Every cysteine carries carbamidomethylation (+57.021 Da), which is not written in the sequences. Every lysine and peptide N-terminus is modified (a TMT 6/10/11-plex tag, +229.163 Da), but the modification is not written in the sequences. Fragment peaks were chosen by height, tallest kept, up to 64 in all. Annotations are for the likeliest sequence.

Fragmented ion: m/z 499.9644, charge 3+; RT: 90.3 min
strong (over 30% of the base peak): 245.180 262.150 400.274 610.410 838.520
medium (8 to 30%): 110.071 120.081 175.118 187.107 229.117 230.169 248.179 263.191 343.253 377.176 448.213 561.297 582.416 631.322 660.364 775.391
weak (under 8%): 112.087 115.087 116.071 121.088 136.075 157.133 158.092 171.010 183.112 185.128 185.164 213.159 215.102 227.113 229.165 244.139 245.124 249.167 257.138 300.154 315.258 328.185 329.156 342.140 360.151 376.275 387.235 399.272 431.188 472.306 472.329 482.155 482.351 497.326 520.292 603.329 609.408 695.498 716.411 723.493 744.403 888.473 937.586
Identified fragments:
- 175.12: y1 +R
- 262.15: y2 +S
- 377.18: y3 +D
- 448.21: y4 +A
- 561.30: y5 +L
- 660.36: y6 +V
- 775.39: y7 +D
- 888.47: y8 +L
- 343.25: b1 +L
- 400.27: b2 +G
- 497.33: b3 +P
- 610.41: b4 +L
- 723.49: b5 +L
- 838.52: b6 +D
- 937.59: b7 +V
- 158.09: y1-NH3
- 244.14: y2-H2O
- 245.12: y2-NH3
- 360.15: y3-NH3
- 431.19: y4-NH3
- 315.26: a1
- 582.42: a4
- 695.50: a5
- 157.13: internal LA-CO
- 185.13: internal LA
- 185.16: internal VL-CO
- 187.11: internal DV-CO
- 213.16: internal VL
- 215.10: internal DV
- 229.12: internal LD
- 300.15: internal LAD
- 328.19: internal LDV
- 112.09: immonium R-NH3
- 230.17: intact tag
Top hit: LGPLLDVLADSR
ID confidence: 99%
Competing matches: nothing close
Elemental formula: C64[13C]4H117N16[15N]O20 | Theoretical neutral mass: 1496.8765 Da | Precursor error: -3.4 ppm | Bond coverage: 11 of 11 | Protein: Mannosyl-oligosaccharide glucosidase (Mogs, Q80UM7) | Residues the ladder does not order: none

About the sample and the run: Species sampled: Mus musculus. Recorded for this sample: material: CD4+ T cell blasts; extract: streptavidin affinity purification; mixed: p110δ-AviTag vs control pull-down, unstimulated vs TCR-stimulated. Proteins were cut into peptides with trypsin. Data were collected with HCD fragmentation on Q Exactive Plus.